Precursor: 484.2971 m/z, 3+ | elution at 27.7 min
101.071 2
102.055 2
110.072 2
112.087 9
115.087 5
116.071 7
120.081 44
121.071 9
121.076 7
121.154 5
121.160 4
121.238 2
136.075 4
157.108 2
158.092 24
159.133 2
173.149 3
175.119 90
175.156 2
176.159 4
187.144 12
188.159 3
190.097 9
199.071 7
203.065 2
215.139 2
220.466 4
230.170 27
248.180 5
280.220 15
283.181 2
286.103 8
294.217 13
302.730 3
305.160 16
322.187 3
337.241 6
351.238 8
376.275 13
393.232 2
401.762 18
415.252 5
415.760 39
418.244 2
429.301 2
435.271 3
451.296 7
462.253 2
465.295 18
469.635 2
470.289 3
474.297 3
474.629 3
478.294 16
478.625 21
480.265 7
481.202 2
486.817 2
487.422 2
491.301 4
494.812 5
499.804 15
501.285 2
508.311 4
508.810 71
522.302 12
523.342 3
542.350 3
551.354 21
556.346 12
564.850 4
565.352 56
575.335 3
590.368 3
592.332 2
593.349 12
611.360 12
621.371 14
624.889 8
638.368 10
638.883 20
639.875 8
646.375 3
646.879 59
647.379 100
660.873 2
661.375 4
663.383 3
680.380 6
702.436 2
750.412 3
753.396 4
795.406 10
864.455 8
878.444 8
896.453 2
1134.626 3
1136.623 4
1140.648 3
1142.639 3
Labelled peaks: y1 +R = 175.119, y2 +F = 322.187, y3 +L = 435.271, y4 +S = 522.302, y5 +V = 621.371, y6 +E = 750.412, y7 +N = 864.455, b1++ +(+229.16)-K(+229.16) = 294.217, b2++ +N = 351.238, b3++ +E = 415.760, b4++ +V = 465.295, b5++ +S = 508.810, b6++ +L = 565.352, b7++ +F = 638.883, y1-H2O = 157.108, y1-NH3 = 158.092, y2-NH3 = 305.160, y3-NH3 = 418.244, b5-H2O++ = 499.804, b6-H2O++ = 556.346, p-H2O+++ = 478.294, p-NH3+++ = 478.625, immonium E = 102.055, immonium R-NH3 = 112.087, immonium F = 120.081, cleaved tag = 230.170
Plausible peptides:
1. (+229.16)-K(+229.16)NEVSLFR (prob. 0.99)
Formula: C60[13C]8H113N15[15N]2O17
Theoretical neutral mass: 1449.8709 Da
Error: -1.0 ppm
Matched intensity: 51%
Bond coverage: 7 of 7
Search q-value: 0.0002
Precursor neutral mass: 1449.869 Da

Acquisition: The sample material stems from Oceanidesulfovibrio marinus. The protein sample was treated with trypsin for digestion. Instrument: Q Exactive Plus, HCD.